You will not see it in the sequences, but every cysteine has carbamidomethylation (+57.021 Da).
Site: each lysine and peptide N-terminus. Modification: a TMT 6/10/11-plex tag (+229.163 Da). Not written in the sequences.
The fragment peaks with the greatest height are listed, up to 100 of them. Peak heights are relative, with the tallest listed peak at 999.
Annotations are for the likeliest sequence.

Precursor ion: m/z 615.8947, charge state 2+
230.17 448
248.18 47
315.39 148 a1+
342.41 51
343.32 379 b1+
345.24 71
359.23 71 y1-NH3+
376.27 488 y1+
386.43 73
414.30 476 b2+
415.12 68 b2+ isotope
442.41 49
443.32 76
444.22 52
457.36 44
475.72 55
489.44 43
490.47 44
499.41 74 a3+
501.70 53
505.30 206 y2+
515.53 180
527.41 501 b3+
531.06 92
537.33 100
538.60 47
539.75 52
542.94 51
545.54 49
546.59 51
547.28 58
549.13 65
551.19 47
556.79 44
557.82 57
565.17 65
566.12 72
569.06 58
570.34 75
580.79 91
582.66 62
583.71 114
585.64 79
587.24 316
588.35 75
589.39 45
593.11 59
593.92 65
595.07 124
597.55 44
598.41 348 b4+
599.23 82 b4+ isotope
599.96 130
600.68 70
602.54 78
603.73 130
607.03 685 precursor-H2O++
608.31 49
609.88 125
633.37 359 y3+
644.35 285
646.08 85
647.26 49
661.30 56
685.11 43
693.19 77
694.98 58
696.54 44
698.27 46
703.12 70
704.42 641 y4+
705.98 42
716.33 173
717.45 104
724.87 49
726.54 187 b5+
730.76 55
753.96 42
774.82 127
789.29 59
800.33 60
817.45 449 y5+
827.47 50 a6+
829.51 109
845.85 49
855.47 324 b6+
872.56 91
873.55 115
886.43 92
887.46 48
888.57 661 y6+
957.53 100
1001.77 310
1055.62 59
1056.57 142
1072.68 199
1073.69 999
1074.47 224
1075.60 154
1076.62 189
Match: LALAQEK, 0.99
PTMs: only the fixed ones; Molecular formula: C50[13C]8H101N11[15N]2O15; Error: -0.1 ppm; Bonds covered: 6 of 6; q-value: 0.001; Neutral mass: 1229.775 Da

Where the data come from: Taxon: Paratrimastix pyriformis. Sample conditions: material: cells; tmt channels: differential centrifugation subcellular fractions (LOPIT). Protease used: trypsin. The instrument in this experiment was Orbitrap Fusion; ions were fragmented by CID. Fragment masses are of low resolution, good to about 0.5 m/z.